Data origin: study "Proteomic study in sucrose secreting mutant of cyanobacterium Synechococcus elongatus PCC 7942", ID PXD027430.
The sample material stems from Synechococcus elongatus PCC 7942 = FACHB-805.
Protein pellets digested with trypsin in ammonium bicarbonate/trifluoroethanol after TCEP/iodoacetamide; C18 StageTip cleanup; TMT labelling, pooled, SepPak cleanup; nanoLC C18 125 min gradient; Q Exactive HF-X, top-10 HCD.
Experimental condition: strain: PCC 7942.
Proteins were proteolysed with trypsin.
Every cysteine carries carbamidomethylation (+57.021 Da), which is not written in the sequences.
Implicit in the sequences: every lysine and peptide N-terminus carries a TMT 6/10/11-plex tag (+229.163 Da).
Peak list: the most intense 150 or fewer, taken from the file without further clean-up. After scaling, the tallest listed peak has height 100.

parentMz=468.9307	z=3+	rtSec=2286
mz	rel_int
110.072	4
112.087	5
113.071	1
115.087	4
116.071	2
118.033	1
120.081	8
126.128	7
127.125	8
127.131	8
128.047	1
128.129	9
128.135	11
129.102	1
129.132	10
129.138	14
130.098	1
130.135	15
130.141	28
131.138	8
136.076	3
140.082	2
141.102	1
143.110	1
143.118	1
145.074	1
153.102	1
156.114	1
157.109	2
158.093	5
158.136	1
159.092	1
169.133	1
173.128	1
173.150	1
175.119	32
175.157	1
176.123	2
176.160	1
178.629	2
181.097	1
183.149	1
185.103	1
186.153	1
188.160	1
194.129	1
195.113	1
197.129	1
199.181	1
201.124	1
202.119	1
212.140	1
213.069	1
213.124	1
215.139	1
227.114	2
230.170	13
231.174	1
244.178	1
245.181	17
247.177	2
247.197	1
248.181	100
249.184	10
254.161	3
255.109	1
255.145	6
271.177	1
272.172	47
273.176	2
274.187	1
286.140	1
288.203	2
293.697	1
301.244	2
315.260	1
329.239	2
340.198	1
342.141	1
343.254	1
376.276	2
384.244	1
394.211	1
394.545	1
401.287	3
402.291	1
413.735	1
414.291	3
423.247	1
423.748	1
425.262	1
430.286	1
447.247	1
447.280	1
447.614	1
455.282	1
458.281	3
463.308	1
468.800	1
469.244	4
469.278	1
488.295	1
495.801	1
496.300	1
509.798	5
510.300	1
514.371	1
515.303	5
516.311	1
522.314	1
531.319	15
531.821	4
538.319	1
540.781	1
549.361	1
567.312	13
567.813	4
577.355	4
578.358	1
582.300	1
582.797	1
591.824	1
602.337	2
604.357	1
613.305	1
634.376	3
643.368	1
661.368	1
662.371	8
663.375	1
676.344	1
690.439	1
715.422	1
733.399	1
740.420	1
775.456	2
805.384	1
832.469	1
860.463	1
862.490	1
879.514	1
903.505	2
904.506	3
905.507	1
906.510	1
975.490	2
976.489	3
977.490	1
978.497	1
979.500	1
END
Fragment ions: 175.119 = y1 +R, 272.172 = y2 +P, 329.239 = b1 +V, 458.281 = b2 +E, 515.303 = b3 +G, 662.371 = b4 +F, 775.456 = b5 +L, 862.490 = b6 +S, 509.798 = b7 2+ +R, 567.312 = b8 2+ +D, 157.109 = y1-H2O, 158.093 = y1-NH3, 254.161 = y2-H2O, 255.145 = y2-NH3, 613.305 = y5-NH3, 301.244 = a1, 430.286 = a2, 634.376 = a4, 112.087 = R-NH3 immonium, 120.081 = F immonium, 230.170 = cleaved tag, 126.128 = reporter, 127.125 = reporter, 127.131 = reporter, 128.129 = reporter, 128.135 = reporter, 129.132 = reporter, 129.138 = reporter, 130.135 = reporter, 130.141 = reporter, 131.138 = reporter, 176.123 = y1 iso1, 231.174 = cleaved tag iso1, 273.176 = y2 iso1, 510.300 = b7 2+ iso1, 516.311 = b3 iso1, 567.813 = b8 2+ iso1, 663.375 = b4 iso1
Top candidate: VEGFLSRDPR
Confidence: 99%
Not ruled out: nothing close
Elemental formula: C59[13C]4H102N17[15N]O18
Mass error: -1.5 ppm
Bond coverage: 9 of 9
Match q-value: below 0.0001
From protein: Small ribosomal subunit protein uS9 (rpsI, Q31L34)
Position in protein: 105-114
Organism: Synechococcus elongatus
Residues the ladder does not order: none